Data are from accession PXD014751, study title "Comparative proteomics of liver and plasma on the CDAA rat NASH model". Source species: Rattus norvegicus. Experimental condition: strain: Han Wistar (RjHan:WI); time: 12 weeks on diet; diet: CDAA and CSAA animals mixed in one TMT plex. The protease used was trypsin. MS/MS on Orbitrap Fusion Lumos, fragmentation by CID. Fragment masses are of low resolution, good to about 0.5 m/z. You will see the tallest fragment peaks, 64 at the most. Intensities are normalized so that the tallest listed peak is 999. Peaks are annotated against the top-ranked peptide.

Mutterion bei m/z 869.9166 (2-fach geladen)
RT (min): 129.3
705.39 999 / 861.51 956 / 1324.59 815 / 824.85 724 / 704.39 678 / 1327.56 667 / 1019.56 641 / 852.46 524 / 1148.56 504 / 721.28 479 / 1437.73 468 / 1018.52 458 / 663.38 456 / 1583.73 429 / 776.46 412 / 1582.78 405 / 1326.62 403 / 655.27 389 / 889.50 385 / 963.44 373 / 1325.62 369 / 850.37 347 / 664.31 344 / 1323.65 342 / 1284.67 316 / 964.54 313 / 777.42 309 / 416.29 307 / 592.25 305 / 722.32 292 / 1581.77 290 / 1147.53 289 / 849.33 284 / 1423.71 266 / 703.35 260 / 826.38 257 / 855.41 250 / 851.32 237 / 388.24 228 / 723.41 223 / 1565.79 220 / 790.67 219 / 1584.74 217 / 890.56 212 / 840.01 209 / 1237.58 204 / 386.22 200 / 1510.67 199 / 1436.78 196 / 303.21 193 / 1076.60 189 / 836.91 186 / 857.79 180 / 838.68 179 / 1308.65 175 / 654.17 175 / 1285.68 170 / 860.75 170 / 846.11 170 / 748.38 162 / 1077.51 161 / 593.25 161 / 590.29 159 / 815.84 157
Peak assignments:
m/z 721.28: y5
m/z 1018.52: b7
m/z 663.38: b4
m/z 776.46: b5
m/z 889.50: b6
m/z 963.44: y7
m/z 850.37: y6
m/z 1323.65: y10
m/z 416.29: b2
m/z 592.25: y4
m/z 722.32: y5 isotope
m/z 1147.53: b8
m/z 703.35: y5-H2O
m/z 851.32: y6 isotope
m/z 388.24: a2
m/z 890.56: b6 isotope
m/z 1436.78: b10
m/z 303.21: y2
m/z 1076.60: y8
m/z 860.75: precursor-H2O++
m/z 748.38: a5
m/z 1077.51: y8 isotope
Sequence: (+229.16)-SVSC(+57.02)ILEEC(+57.02)EQR - 0.99
Chemical formula: C67[13C]4H120N19[15N]O26S2 | Monoisotopic mass: 1737.8229 Da | Intensity explained: 30% | Bonds covered: 7 of 11 | Neutral mass: 1737.819 Da